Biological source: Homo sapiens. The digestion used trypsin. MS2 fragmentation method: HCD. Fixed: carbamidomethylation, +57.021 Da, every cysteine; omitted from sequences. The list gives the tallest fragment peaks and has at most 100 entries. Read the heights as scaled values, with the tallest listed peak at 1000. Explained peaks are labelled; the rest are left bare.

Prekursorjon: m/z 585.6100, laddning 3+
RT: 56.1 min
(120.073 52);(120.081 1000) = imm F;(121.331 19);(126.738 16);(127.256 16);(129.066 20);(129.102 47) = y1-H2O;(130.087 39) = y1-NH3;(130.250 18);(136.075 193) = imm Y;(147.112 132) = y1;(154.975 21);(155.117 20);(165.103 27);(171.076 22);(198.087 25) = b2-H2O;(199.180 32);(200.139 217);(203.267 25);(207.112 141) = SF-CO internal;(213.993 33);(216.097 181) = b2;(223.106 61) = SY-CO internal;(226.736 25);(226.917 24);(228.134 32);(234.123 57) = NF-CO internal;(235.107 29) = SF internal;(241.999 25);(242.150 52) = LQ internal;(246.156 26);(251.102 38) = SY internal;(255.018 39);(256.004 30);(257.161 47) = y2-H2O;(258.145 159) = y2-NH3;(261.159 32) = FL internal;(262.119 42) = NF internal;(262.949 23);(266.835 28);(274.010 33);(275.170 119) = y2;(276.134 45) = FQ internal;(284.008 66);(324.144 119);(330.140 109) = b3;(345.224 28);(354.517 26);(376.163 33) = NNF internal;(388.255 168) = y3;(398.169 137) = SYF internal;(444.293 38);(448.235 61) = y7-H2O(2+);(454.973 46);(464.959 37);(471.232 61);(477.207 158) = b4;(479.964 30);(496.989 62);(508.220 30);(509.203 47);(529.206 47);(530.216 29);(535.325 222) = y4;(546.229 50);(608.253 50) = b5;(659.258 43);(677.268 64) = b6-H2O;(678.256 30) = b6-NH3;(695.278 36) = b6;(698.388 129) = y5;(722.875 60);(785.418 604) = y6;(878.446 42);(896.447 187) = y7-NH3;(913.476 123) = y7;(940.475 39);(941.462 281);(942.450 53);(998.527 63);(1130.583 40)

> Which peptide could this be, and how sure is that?
TNNFMSFQSYFLQK (very high, 99%)

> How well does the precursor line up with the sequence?
The theoretical m/z is 585.6117, which gives an error of -3.0 ppm.

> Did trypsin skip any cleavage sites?
No.

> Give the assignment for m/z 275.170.
Peak at m/z 275.170, assigned y2: the last 2 residues (QK), charge 1+.